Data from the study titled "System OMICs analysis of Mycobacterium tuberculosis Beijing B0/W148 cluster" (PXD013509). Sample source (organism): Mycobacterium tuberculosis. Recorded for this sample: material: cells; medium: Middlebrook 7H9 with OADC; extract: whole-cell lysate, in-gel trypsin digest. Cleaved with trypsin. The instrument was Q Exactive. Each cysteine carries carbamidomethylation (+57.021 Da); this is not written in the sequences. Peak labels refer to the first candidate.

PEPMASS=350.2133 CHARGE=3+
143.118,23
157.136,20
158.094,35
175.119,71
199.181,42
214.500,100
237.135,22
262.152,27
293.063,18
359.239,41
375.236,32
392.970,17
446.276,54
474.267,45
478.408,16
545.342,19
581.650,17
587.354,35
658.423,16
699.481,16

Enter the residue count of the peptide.
10 residues in total.

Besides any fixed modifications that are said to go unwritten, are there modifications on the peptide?
Nope.

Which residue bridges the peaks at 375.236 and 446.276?
The residue mass of alanine (A) is 71.037, which matches the gap of 71.040.

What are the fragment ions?
175.12 [y1], 262.15 [y2], 375.24 [y3], 446.28 [y4], 545.34 [y5], 658.42 [y6], 158.09 [y1-NH3]

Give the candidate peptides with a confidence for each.
  GPVHLVALSR	very high, 99%

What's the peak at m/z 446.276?
Assignment for m/z 446.276: y4, i.e. the last 4 residues (ALSR), charge 1+.

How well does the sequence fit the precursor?
The m/z should be 350.2136 in theory, so the error is -0.8 ppm.

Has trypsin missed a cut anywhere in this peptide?
Zero.